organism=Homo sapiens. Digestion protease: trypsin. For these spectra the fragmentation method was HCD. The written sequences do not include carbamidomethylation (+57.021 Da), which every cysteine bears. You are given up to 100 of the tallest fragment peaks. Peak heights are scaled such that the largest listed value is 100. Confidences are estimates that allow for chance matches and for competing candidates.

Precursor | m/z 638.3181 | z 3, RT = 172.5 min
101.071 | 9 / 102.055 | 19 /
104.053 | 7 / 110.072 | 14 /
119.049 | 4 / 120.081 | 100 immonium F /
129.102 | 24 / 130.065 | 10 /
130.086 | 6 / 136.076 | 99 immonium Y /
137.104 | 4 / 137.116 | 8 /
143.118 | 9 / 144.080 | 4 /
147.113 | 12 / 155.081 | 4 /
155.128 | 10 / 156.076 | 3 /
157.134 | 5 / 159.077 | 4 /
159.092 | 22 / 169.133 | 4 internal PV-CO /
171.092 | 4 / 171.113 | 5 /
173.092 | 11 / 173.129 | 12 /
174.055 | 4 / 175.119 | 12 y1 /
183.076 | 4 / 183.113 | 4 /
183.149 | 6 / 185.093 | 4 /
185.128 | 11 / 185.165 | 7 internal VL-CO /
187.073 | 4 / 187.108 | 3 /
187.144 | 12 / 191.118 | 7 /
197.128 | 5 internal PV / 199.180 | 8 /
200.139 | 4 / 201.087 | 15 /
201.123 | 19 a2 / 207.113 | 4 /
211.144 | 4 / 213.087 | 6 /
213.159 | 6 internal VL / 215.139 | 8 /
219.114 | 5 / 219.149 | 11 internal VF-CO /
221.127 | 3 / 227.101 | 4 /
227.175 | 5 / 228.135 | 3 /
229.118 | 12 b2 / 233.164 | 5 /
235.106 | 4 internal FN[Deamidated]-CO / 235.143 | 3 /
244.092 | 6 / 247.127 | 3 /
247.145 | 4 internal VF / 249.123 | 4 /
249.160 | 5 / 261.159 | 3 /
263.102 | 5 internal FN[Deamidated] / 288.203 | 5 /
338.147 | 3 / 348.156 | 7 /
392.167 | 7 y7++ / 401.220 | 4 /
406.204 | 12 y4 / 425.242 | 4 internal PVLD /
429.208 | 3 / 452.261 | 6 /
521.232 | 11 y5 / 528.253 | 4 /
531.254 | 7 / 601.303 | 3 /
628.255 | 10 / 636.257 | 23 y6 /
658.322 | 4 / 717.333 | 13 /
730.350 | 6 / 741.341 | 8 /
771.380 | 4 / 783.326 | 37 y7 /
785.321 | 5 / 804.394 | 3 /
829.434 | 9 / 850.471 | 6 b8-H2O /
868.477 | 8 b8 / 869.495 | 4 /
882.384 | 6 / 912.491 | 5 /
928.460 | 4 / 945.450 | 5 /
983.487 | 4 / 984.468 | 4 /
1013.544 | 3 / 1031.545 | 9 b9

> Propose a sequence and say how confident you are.
DLKPVLDSYVFN[Deamidated]DGSSR
Confidence in the match: 0.99
Could also be: none found